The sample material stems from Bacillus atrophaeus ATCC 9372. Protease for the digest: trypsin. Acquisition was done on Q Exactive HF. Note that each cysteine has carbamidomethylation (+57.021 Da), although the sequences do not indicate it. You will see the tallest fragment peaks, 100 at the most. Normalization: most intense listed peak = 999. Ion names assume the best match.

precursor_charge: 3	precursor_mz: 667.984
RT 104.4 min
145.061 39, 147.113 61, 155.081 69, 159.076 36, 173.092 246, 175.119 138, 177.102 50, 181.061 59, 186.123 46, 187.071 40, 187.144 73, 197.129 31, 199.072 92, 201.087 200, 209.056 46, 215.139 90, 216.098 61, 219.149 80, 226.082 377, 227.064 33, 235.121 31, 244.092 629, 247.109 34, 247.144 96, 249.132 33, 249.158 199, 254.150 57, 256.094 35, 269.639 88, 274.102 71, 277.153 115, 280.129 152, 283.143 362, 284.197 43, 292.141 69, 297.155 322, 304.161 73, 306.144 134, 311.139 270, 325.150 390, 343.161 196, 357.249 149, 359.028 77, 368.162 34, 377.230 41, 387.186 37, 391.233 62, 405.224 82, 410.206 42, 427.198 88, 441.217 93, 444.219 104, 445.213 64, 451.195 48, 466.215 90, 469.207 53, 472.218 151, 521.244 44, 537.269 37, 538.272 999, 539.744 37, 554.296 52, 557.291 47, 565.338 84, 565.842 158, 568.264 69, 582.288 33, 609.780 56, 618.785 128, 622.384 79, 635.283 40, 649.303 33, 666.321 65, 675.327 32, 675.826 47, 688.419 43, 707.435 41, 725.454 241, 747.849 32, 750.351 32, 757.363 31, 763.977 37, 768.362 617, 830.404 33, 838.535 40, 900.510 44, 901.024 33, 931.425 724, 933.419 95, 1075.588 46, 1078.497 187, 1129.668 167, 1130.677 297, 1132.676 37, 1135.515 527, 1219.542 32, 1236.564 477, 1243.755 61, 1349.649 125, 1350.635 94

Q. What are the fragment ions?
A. 175.119 y(1) +R; 304.161 y(2) +E; 441.217 y(3) +H; 538.272 y(4) +P; 269.639 y(4)++; 768.362 y(6) +TE; 931.425 y(7) +Y; 466.215 y(7)++; 1078.497 y(8) +F; 539.744 y(8)++; 1135.515 y(9) +G; 568.264 y(9)++; 1236.564 y(10) +T; 618.785 y(10)++; 1349.649 y(11) +L; 675.327 y(11)++; 244.092 b(2) +EN; 343.161 b(3) +V; 521.244 y(4)-NH3; 649.303 y(5)-H2O; 750.351 y(6)-H2O; 1219.542 y(10)-NH3; 609.780 y(10)-H2O++; 666.321 y(11)-H2O++; 747.849 y(12)-H2O++; 226.082 b(2)-H2O; 227.064 b(2)-NH3; 325.150 b(3)-H2O; 472.218 b(4)-H2O; 635.283 b(5)-H2O; 216.098 a(2); 159.076 internal-TG; 187.144 internal-LT-CO; 197.129 internal-LT-H2O; 215.139 internal-LT; 219.149 internal-VF-CO; 247.144 internal-VF; 249.158 internal-YL-CO; 277.153 internal-YL; 283.143 internal-FY-CO; 306.144 internal-TGF; 311.139 internal-FY; 368.162 internal-GFY; 410.206 internal-VFY; 469.207 internal-TGFY; 675.826 y(11)++ iso1

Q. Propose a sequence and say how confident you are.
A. ENVFYLTGFYTEPHER
Match confidence: 99%
Likely co-fragmented peptide: AESGELGILPGHIPTVAPLK [z=3] - 147.113 y(1); 201.087 b(2); 357.249 y(3); 725.454 y(7); 838.535 y(8); 1129.668 y(11)